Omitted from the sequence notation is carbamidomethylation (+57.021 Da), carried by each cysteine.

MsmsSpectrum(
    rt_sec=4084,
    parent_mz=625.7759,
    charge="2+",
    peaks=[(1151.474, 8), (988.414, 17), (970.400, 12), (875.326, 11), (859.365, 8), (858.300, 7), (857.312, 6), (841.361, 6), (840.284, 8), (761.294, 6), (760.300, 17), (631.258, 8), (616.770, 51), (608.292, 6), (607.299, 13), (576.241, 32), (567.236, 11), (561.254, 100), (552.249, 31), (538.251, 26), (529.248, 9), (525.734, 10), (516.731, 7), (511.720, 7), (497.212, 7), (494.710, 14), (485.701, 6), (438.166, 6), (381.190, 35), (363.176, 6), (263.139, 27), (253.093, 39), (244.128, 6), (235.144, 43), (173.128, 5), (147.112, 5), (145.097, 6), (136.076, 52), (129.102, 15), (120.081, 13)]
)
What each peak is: no ion series assigned
Peptide call: unassigned

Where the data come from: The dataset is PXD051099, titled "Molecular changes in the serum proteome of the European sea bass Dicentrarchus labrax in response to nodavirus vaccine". The sample was obtained from Dicentrarchus labrax. Sample conditions: material: blood serum. Proteins were subjected to digestion with trypsin. MS used: Orbitrap Exploris 480.